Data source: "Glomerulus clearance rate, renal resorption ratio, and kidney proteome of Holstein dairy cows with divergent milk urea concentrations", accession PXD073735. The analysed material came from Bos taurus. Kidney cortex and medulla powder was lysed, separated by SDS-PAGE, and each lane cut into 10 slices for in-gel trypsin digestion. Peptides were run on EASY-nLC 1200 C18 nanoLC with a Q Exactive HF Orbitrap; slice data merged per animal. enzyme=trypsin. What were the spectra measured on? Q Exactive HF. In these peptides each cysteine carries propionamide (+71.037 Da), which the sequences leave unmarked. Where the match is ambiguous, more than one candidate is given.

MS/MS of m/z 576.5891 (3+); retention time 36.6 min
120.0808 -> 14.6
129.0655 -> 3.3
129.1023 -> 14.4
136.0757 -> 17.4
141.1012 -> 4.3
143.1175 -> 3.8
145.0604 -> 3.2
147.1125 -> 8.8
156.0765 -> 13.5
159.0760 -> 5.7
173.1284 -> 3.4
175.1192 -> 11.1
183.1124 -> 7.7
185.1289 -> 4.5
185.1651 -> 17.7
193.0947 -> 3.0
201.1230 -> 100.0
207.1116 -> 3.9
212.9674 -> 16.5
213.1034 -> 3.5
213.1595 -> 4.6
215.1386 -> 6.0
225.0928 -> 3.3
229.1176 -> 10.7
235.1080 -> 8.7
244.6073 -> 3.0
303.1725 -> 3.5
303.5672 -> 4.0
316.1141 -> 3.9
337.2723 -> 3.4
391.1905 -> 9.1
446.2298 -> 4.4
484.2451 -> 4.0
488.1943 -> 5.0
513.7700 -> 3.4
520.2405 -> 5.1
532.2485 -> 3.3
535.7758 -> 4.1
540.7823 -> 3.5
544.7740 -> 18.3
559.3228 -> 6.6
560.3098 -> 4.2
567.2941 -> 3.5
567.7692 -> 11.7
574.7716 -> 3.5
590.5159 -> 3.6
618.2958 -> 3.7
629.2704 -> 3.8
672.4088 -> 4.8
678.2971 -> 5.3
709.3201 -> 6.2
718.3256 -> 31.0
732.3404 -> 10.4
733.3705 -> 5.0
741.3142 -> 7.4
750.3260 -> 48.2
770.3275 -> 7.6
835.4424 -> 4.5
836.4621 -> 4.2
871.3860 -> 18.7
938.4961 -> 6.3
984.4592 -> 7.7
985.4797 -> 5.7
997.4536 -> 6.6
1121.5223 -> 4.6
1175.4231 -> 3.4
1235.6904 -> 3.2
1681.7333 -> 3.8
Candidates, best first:
1. DLGSM(+15.99)SHLTSYETDR [confident, 99%]
Elemental formula: C70H110N20O29S | Calculated mass: 1726.7468 Da | Error: -0.8 ppm | Backbone bonds with an ion: 9 of 14 | Protein's organism: Bos taurus | Measured neutral mass: 1726.745 Da
Fragment ions: 136.08 (imm. Y); 145.06 (internal-GS); 175.12 (y1); 201.12 (a2); 215.14 (internal-LT); 229.12 (b2); 391.19 (y3); 520.24 (y4); 678.30 (y11^2+); 718.33 (y13-64^2+); 741.31 (y13-18^2+); 750.33 (y13^2+); 770.33 (y6); 871.39 (y7); 984.46 (y8); 1121.52 (y9)